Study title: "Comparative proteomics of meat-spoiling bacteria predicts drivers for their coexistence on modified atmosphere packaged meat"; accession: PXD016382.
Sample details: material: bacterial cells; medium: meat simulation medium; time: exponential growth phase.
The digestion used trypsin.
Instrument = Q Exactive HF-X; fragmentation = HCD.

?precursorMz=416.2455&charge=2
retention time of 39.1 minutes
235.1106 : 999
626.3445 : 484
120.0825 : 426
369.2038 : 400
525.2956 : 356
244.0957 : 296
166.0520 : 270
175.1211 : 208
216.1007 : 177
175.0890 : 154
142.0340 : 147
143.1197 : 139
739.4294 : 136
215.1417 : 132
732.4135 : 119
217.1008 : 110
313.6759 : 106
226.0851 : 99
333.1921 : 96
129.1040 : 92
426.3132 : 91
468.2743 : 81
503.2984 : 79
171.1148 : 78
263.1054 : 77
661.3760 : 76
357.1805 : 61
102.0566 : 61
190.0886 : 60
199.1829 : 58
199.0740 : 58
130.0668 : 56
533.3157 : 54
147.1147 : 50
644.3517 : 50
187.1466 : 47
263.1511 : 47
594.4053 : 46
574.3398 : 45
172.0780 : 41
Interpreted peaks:
143.12 → a_2+
732.41 → y_6+
129.10 → y_1-H2O+
171.11 → b_2+
661.38 → y_5+
533.32 → y_4+
147.11 → y_1+
644.35 → y_5-NH3+
Top hit: VAQSWLK, 0.90
Molecular formula: C39H62N10O10
Monoisotopic mass: 830.4650 Da
Mass error: +13.7 ppm
Share of listed intensity explained: 11%
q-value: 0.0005
Neutral mass: 830.476 Da
Likely co-fragmented peptide: DFNEITGVGHR/3 at m/z 415.54, with y_1+ 175.12, b_2+ 263.11, y_3+ 369.20, y_4+ 468.27, y_5+ 525.30, y_6+ 626.34, y_7+ 739.43